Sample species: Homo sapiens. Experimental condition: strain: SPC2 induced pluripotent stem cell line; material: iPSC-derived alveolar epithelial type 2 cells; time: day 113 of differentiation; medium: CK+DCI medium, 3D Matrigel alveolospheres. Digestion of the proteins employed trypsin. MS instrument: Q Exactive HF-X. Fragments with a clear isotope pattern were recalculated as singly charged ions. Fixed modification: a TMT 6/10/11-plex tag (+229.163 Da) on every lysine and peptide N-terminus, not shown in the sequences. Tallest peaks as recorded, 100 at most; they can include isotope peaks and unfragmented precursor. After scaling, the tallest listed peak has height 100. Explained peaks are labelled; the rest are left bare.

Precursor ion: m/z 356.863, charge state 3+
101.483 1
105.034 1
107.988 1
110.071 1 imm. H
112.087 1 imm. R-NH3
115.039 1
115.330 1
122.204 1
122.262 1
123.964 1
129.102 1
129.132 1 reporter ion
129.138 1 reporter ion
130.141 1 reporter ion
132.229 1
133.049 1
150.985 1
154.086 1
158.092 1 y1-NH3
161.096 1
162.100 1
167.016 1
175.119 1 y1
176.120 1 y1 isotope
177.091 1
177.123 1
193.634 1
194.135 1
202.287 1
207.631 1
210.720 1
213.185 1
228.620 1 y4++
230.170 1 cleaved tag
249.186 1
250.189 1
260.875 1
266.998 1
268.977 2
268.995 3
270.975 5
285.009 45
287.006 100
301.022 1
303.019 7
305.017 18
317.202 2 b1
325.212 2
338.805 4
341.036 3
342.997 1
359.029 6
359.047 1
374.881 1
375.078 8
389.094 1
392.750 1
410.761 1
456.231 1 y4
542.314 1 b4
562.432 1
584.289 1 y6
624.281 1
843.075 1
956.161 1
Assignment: SPAGASGHR
Probability: 25%
Not ruled out: none found
Precursor neutral mass: 1067.567 Da